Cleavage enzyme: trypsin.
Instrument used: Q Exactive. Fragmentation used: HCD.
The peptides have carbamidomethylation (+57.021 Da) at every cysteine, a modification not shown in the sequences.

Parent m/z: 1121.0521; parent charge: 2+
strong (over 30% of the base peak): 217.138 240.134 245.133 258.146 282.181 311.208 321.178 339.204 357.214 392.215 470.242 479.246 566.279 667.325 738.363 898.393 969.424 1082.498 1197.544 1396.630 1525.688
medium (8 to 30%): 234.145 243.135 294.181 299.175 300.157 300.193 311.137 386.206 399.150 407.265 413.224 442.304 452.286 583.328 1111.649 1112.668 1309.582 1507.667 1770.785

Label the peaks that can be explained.
234.145	y2
240.134	b3-18
243.135	internal LE
258.146	b3
282.181	internal LSV-18
300.157	internal DLA
300.193	internal LSV
321.178	y3
339.204	b4-18
357.214	b4
392.215	y4
452.286	b5-18
479.246	y5
566.279	y6
667.325	y7
738.363	y8
898.393	y9
969.424	y10
1197.544	y12

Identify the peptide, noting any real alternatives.
GLSVLM[Oxidation]LEANDLACATSSASSK
Assignment confidence: 90%

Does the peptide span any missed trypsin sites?
No, none.

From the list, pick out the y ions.
y2, y3, y4, y5, y6, y7, y8, y9, y10 and y12.